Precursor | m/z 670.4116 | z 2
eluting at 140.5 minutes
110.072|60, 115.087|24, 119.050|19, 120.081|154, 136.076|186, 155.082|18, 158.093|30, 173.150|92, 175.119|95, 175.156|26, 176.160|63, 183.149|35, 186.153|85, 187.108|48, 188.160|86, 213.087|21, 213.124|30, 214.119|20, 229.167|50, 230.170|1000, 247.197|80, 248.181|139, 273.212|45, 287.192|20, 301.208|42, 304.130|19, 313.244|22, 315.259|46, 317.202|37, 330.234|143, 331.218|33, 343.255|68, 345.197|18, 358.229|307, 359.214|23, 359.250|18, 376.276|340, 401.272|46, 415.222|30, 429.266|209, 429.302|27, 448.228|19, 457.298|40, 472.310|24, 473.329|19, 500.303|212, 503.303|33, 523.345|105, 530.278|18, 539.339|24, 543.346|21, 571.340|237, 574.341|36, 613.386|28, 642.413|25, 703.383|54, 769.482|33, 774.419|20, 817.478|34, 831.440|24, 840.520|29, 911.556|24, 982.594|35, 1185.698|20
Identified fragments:
120.081	Imm-F
214.119	AAA internal
230.170	tag ion
330.234	a1
358.229	b1
359.250	y1-NH3
376.276	y1
401.272	a2
429.266	b2
472.310	a3
500.303	b3
523.345	y2
543.346	a4
571.340	b4
769.482	y4
817.478	b6
840.520	y5
911.556	y6
982.594	y7
Likeliest peptide: [TMT6plex]-QAAAVFFK[TMT6plex]
Probability correct: 99%
Molecular formula: C59[13C]8H104N12[15N]2O14; Precursor error: +1.6 ppm; Share of listed intensity explained: 60%; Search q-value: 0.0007; Observed mass: 1338.809 Da

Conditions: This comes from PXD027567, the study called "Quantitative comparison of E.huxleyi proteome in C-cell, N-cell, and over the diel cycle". The sample was sourced from Emiliania huxleyi. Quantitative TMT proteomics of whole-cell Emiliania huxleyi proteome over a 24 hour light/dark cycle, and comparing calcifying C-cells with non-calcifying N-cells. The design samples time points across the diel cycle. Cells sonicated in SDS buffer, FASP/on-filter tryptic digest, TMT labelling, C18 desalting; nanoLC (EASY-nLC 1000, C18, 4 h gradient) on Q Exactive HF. Peptides were produced with trypsin as the protease. Which instrument and fragmentation? Q Exactive HF and HCD.